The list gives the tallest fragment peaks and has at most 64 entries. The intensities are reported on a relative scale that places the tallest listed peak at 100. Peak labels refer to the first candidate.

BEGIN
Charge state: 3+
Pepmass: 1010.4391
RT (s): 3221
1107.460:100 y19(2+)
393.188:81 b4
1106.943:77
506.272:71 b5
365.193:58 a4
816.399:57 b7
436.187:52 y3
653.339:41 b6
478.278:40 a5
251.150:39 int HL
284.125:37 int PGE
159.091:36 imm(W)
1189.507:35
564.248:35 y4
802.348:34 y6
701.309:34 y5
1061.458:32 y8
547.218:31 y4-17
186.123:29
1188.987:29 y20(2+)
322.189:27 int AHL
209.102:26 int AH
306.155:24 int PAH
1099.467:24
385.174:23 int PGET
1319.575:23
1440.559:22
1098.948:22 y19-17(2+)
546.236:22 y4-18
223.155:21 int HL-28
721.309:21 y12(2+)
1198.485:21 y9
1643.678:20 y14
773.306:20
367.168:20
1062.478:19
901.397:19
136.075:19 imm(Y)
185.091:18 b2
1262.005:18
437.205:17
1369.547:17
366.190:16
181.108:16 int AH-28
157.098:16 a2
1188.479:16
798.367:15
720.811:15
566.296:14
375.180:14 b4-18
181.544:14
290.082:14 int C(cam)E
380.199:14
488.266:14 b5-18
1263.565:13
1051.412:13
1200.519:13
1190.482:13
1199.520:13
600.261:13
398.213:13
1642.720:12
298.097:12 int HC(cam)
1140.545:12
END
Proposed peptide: SPAHLFYPGETWSDAGN(deam)HC(cam)VTHQC(cam)EK (confidence 75%)
Measured neutral mass: 3028.295 Da

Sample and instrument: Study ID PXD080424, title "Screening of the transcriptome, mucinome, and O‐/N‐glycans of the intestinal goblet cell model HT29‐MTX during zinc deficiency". This sample is of Homo sapiens origin. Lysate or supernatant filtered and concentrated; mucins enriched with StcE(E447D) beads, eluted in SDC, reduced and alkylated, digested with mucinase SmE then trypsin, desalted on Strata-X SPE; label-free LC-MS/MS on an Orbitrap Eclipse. The protease used was trypsin. MS instrument: Orbitrap Eclipse | fragmentation: HCD.